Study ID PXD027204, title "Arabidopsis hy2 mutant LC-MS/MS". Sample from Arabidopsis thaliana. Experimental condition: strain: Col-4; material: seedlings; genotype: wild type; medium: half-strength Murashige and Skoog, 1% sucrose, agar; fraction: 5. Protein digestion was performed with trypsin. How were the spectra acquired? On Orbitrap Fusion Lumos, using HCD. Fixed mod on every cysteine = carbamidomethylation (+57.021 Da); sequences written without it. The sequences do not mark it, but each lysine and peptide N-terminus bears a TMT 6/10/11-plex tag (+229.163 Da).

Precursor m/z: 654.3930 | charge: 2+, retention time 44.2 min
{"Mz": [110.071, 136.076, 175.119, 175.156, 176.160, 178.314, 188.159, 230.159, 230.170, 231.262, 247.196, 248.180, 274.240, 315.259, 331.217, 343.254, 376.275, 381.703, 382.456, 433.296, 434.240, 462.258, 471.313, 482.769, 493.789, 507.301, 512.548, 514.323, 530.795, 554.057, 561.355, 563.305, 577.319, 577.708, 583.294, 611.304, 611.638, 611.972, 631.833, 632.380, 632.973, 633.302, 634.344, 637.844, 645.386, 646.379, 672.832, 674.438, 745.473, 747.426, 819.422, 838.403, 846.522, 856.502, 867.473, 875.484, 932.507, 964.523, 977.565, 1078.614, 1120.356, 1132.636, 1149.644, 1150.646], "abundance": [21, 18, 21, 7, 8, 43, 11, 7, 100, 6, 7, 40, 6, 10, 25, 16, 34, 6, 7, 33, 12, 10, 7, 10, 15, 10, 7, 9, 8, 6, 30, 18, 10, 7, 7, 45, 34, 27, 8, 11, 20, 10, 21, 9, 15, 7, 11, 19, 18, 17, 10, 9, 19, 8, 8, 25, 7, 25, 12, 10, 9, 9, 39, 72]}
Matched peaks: {"tag ion": 230.170, "b1": 331.217, "y1": 376.275, "y2": 433.296, "b2": 462.258, "y3": 561.355, "b3": 563.305, "b4": 634.344, "p-H2O 2+": 645.386, "y4": 674.438, "y5": 745.473, "b5": 747.426, "y6": 846.522, "b6": 875.484, "b7": 932.507, "y7": 977.565}
Likeliest peptide: TMTALQGK - near certain, 99%
PTMs: only the fixed ones | Chemical formula: C51[13C]8H104N12[15N]2O16S | Precursor error: +2.3 ppm | Bonds covered: 7 of 7 | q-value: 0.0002 | Organism: Arabidopsis thaliana | Measured neutral mass: 1306.771 Da